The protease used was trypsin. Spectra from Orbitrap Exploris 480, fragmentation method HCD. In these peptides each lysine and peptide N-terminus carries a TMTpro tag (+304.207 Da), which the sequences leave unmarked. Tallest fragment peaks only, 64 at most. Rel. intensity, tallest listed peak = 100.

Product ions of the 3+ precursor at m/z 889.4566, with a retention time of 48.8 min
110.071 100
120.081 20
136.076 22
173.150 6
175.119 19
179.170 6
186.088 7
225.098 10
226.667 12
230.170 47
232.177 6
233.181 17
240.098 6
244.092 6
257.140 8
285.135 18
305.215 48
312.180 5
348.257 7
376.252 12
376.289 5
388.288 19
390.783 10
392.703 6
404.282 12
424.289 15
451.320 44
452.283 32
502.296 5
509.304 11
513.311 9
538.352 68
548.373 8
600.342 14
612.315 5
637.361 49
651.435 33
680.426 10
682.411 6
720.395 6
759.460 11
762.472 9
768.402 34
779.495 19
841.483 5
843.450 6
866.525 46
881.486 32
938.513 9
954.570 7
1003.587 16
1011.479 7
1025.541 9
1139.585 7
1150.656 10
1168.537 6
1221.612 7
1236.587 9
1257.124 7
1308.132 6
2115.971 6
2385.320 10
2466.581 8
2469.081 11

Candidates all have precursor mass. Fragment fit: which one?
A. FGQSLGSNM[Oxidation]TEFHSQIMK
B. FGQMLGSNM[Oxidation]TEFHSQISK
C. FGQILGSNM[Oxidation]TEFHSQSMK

Choose B, FGQMLGSNM[Oxidation]TEFHSQISK.

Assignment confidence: 0.99
Fragment ions: 110.071 (H immonium), 120.081 (F immonium), 186.088 (int(GQ)), 225.098 (int(HS)), 257.140 (int(FH-CO)), 285.135 (int(FH)), 305.215 (tag ion), 424.289 (a1), 451.320 (y1), 452.283 (b1), 502.296 (y6++), 509.304 (b2), 538.352 (y2), 637.361 (b3), 651.435 (y3), 762.472 (y4-NH3), 768.402 (b4), 779.495 (y4), 866.525 (y5), 881.486 (b5), 938.513 (b6), 1003.587 (y6), 1025.541 (b7), 1139.585 (b8), 1150.656 (y7)